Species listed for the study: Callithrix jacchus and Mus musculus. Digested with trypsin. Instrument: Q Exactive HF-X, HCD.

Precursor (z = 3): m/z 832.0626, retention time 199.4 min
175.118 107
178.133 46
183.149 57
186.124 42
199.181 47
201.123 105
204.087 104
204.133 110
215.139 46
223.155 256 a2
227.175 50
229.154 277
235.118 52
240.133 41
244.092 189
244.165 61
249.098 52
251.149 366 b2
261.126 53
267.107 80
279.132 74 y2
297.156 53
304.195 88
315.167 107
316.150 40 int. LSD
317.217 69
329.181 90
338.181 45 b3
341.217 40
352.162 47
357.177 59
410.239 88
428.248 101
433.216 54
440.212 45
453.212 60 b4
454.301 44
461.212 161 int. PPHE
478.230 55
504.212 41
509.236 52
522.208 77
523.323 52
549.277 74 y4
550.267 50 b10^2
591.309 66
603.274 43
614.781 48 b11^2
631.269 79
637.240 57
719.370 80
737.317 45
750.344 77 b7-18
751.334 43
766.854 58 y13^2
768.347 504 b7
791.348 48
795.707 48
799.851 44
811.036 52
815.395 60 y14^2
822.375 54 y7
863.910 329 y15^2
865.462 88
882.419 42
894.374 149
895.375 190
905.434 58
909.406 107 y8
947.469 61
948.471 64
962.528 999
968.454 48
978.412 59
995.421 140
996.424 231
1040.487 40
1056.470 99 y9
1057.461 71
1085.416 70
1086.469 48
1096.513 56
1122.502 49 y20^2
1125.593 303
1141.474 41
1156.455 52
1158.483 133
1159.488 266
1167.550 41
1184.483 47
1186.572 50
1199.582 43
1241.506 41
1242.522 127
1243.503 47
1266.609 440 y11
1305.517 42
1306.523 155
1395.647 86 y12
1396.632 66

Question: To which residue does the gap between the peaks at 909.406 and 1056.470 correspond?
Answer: Subtraction gives 147.064, which matches the residue mass of phenylalanine (F) (147.068).

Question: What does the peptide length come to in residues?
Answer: 22 residues.

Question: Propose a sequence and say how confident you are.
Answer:
1. HLSDSLDPPHEPLFSGTDRNPY, 0.99

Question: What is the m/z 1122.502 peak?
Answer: m/z 1122.502, ion y20^2, the last 20 residues (SDSLDPPHEPLFSGTDRNPY), charge 2+.

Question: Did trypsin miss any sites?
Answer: 1 in total, after R19.